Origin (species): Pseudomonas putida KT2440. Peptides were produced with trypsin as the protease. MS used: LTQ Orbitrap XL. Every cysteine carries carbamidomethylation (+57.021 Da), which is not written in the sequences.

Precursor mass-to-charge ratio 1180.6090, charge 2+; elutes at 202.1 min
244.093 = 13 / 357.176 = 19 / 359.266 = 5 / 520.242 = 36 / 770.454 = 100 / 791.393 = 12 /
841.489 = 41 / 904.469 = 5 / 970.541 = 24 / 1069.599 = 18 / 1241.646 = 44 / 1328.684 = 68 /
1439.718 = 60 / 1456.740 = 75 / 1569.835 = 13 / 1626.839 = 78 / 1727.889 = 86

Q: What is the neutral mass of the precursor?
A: Take the m/z, subtract 1.00728, multiply what remains by 2, and you get 2359.203 Da.

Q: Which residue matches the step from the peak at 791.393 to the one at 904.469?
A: Gap: 113.076 | Match: leucine or isoleucine (L/I) | Residue mass: 113.084

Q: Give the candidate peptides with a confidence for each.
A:
#1 LYNELTGIQSGDVEAPAGWIVK, 0.99

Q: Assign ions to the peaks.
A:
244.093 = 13 [internal-NE] / 357.176 = 19 [internal-NEL] / 359.266 = 5 [y3] / 520.242 = 36 [b4] / 770.454 = 100 [y7] / 791.393 = 12 [b7] /
841.489 = 41 [y8] / 904.469 = 5 [b8] / 970.541 = 24 [y9] / 1069.599 = 18 [y10] / 1241.646 = 44 [y12] / 1328.684 = 68 [y13] /
1439.718 = 60 [y14-NH3] / 1456.740 = 75 [y14] / 1569.835 = 13 [y15] / 1626.839 = 78 [y16] / 1727.889 = 86 [y17]

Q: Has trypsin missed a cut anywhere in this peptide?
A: None present.

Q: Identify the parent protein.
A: Branched-chain-amino-acid aminotransferase (ilvE, Q88H54), residues 316 to 337.